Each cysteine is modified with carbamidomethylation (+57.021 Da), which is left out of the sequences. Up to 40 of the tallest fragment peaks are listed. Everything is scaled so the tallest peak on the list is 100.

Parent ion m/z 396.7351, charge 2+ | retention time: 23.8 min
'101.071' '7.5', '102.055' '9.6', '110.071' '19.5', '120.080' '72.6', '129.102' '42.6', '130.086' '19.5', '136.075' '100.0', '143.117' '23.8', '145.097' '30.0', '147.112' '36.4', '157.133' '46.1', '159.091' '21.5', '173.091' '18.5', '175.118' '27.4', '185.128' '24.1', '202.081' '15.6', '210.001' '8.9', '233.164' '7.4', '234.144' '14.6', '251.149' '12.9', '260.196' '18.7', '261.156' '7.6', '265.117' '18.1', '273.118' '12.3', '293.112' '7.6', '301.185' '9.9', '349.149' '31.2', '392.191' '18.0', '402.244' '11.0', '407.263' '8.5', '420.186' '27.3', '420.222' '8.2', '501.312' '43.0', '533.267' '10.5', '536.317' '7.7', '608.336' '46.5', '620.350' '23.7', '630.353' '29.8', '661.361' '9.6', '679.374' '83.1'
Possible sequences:
1. IASNFIK 85%
2. IANSFIK 15%
The fragments do not clearly separate these candidates.
Molecular formula: C37H61N9O10
Calculated monoisotopic mass: 791.4541 Da
Mass error: +1.9 ppm
Share of listed intensity explained: 50%
Precursor neutral mass: 791.456 Da
Fragment assignments (first sequence):
Imm-F 120.080
y1-18 129.102
y1-17 130.086
y1 147.112
a2 157.133
b2 185.128
y2 260.196
y4(2+) 261.156
internal-ASN 273.118
internal-SNF 349.149
y3 407.263
internal-ASNF 420.186
b5 533.267
y5 608.336
y6-18 661.361
y6 679.374

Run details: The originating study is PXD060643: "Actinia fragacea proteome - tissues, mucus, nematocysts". Sample from Actinia fragacea. The sample: extract: SDT buffer protein extract, trypsin digest. enzyme=trypsin. Instrument of acquisition: Q Exactive HF.